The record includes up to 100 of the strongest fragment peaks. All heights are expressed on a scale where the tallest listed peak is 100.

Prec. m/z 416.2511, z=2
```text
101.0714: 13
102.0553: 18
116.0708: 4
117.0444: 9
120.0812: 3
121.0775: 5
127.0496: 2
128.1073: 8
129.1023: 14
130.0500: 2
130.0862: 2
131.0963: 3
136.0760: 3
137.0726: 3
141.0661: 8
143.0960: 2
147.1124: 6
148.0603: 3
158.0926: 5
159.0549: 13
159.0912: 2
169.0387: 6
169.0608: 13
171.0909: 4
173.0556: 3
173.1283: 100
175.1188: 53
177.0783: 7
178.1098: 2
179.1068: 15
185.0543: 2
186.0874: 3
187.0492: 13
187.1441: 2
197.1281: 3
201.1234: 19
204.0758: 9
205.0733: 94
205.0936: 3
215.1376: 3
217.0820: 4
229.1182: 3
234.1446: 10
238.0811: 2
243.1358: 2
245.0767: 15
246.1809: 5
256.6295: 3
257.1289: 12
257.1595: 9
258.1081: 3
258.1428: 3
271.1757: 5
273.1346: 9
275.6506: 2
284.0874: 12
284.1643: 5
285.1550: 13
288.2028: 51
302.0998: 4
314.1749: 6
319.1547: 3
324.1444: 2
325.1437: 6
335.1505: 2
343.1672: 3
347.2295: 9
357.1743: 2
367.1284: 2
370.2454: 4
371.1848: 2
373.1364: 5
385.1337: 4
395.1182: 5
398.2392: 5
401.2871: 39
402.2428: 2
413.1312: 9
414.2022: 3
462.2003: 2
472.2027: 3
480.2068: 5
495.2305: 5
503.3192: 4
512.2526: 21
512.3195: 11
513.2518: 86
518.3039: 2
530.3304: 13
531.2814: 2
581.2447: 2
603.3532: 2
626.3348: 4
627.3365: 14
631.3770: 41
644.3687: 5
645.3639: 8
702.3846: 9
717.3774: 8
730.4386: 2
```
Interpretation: TVGAGVISK (near certain)
Modifications: none | Calculated mass: 830.4862 Da | Precursor error: +1.8 ppm
Annotated peaks: 173.13: a2, 631.38: y7, 201.12: b2, 129.10: y1-H2O, 234.14: y2, 347.23: y3, 147.11: y1, 503.32: y5, 215.14: y4-NH3^2+, 258.14: b3, 130.09: y1-NH3, 730.44: y8

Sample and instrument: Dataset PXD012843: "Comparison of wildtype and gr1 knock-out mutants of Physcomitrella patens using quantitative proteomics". This one is from Physcomitrium patens. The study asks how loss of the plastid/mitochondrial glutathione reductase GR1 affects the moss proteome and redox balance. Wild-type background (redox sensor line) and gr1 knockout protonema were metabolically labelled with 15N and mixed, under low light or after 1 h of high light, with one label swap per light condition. Conditions of this sample: material: protonema; treatment: low light; mixed genotypes: wild type background (plastid roGFP2 sensor line) and gr1 knockout. Peptides were produced with trypsin as the protease. Acquisition: HCD on Q Exactive.